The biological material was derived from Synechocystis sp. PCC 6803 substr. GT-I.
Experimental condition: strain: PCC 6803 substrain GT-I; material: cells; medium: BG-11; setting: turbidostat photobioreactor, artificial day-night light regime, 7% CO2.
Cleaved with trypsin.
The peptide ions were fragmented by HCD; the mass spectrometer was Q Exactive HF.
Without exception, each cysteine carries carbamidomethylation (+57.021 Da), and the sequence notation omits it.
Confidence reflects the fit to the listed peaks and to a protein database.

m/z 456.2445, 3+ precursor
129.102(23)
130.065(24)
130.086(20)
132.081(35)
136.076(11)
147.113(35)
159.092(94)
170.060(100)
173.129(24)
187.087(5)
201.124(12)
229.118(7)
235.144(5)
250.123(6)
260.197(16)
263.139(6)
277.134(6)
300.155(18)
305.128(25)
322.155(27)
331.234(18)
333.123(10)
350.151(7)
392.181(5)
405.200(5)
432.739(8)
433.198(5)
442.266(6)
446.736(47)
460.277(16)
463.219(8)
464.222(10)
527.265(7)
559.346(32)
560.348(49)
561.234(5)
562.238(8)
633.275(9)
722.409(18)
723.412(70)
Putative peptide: no peptide assigned